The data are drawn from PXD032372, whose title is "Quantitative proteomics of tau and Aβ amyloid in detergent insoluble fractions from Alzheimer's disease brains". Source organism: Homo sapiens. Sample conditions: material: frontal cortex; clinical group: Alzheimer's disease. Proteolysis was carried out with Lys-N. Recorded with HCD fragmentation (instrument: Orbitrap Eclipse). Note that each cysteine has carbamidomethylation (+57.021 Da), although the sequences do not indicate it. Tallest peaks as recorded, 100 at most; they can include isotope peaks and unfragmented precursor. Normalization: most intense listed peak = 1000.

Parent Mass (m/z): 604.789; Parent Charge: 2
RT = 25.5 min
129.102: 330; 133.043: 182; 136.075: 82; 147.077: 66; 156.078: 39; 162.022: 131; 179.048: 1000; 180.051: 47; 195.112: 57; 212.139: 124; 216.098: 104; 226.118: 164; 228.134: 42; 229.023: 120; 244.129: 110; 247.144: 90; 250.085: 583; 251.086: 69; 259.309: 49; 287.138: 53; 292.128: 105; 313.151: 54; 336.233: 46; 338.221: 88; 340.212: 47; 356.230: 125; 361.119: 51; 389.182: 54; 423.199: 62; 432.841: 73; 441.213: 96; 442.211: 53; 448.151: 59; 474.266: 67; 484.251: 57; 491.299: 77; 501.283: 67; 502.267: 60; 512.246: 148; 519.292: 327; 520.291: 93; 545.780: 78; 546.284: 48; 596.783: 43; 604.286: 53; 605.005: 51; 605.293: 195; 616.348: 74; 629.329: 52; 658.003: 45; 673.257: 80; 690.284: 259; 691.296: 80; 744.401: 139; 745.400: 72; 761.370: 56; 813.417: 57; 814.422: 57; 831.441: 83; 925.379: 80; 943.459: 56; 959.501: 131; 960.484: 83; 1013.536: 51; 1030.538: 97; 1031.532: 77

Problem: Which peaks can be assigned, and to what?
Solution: 179.048 y1; 250.085 y2; 690.284 y6; 356.230 b3; 519.292 b4; 616.348 b5; 744.401 b6; 831.441 b7; 959.501 b8; 1030.538 b9; 361.119 y3-NH3; 448.151 y4-NH3; 673.257 y6-NH3; 338.221 b3-H2O; 501.283 b4-H2O; 502.267 b4-NH3; 813.417 b7-H2O; 491.299 a4; 216.098 internal QS; 226.118 internal PQ; 228.134 internal VQ; 292.128 internal QY; 313.151 internal PQS; 389.182 internal QYP; 441.213 internal PQSQ; 512.246 internal PQSQA; 133.043 Imm-C(cam); 136.075 Imm-Y; 180.051 y1 13C; 251.086 y2 13C; 520.291 b4 13C; 745.400 b6 13C; 814.422 b7-H2O 13C

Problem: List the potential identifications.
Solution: KVQYPQSQAC
Certainty: confident, 99%